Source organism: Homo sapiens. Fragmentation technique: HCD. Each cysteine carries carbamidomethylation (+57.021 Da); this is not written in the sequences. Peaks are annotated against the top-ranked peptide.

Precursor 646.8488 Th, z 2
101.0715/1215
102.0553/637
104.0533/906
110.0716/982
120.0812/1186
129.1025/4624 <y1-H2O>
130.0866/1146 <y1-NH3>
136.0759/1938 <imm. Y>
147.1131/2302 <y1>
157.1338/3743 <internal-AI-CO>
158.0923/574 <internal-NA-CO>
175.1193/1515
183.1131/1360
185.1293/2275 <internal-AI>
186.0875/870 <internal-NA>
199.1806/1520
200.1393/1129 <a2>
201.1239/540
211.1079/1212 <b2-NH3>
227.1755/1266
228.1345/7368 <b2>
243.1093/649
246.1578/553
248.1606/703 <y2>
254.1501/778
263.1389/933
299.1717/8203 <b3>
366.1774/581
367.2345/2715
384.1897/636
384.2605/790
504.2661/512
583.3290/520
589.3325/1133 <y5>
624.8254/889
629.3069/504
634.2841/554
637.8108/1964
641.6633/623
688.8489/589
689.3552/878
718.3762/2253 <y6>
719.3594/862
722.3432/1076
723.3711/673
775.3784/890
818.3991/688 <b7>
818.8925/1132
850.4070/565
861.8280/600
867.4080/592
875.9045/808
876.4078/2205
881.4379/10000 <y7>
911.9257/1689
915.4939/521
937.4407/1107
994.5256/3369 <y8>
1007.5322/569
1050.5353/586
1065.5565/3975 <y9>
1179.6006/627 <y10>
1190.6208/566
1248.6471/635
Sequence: LNAIYQ(deam)NNLTK (confidence 0.90); else LNAIYQN(deam)NLTK (confidence 0.05)
Calculated monoisotopic mass: 1291.6772 Da
Organism: Homo sapiens
Neutral mass: 1291.683 Da